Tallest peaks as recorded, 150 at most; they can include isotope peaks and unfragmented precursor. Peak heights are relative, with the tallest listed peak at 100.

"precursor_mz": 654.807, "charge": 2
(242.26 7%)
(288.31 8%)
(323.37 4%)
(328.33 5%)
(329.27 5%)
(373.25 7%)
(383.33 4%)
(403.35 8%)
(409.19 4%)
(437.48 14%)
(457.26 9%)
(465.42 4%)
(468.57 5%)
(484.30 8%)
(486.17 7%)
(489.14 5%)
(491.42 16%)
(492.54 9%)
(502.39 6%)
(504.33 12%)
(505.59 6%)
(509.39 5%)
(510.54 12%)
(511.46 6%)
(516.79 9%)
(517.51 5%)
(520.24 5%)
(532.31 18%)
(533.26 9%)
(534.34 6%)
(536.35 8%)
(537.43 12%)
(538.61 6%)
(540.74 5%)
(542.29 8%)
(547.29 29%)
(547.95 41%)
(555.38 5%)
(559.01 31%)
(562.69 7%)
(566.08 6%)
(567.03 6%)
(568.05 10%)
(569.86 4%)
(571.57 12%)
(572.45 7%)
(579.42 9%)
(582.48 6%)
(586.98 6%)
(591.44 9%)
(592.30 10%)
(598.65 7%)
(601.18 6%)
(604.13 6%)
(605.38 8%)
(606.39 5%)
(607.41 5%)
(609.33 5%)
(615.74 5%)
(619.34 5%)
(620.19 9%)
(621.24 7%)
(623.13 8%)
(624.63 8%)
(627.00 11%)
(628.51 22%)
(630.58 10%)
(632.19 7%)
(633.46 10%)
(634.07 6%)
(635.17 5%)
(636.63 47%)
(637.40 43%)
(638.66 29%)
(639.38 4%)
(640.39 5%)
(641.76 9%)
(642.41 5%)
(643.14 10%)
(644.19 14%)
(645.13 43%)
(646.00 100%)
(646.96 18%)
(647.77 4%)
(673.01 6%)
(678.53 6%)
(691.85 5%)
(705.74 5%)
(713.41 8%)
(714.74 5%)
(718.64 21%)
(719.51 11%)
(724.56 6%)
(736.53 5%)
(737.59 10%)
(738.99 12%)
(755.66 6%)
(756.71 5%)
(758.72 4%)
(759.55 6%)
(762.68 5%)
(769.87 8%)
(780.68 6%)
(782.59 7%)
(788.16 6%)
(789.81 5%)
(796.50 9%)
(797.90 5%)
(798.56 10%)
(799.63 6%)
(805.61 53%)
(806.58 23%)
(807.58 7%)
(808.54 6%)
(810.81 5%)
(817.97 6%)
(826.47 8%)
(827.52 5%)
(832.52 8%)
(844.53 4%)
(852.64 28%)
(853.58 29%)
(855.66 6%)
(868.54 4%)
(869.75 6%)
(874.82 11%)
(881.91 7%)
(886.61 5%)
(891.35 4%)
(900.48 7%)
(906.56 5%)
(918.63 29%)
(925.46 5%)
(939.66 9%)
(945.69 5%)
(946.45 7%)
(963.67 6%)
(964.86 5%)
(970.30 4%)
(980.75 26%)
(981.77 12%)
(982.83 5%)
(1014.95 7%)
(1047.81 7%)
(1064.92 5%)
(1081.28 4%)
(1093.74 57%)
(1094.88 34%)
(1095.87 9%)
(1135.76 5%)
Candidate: SSSELSWEDLR (confidence 99%)
Theoretical neutral mass: 1307.5994 Da
Share of listed intensity explained: 20%
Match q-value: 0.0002
Annotated peaks: y2 288.31; b4-H2O 373.25; b5 504.33; y4 532.31; y4 13C 533.26; y9(2+) 568.05; b6 591.44; precursor-H2O(2+) 646.00; y5 718.64; y5 13C 719.51; b7-H2O 759.55; y6 805.61; y6 13C 806.58; b8 906.56; y7 918.63

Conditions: The sample derives from Selaginella moellendorffii. Conditions of this sample: run type: fraction series; material: green tissue; extract: native protein extract, size exclusion chromatography; fraction: SEC fraction 03. The enzyme used for digestion was trypsin. Spectra were acquired on Orbitrap Fusion Lumos. MS2 resolution: low (0.5 m/z tolerance).